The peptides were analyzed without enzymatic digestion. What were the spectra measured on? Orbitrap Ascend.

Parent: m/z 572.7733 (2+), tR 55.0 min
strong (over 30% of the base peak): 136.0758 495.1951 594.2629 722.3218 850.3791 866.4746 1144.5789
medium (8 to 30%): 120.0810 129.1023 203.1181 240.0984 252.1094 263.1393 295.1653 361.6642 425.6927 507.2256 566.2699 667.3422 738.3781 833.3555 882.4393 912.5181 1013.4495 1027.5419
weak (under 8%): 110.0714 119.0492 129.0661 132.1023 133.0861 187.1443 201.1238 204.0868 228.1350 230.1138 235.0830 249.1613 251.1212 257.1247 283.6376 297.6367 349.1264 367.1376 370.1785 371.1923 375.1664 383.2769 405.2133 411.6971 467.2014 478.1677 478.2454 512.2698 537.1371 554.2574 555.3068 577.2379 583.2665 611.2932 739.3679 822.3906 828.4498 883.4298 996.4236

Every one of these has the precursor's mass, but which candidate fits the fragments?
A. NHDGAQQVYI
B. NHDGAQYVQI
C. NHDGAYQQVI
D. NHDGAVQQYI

Best fit: D

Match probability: 99%
Marked peaks: immonium H at 110.0714 | internal-GA at 129.0661 | y1 at 132.1023 | immonium Y at 136.0758 | internal-VQ at 228.1350 | b2-NH3 at 235.0830 | b2 at 252.1094 | internal-QQ at 257.1247 | y2 at 295.1653 | b6 2+ at 297.6367 | b3-H2O at 349.1264 | b7 2+ at 361.6642 | b3 at 367.1376 | y3-H2O at 405.2133 | b8 2+ at 425.6927 | a5 at 467.2014 | b5-NH3 at 478.1677 | b5 at 495.1951 | b9 2+ at 507.2256 | a6 at 566.2699 | b6-NH3 at 577.2379 | b6 at 594.2629 | b7 at 722.3218 | a8 at 822.3906 | b8-NH3 at 833.3555 | b8 at 850.3791 | b9-NH3 at 996.4236 | b9 at 1013.4495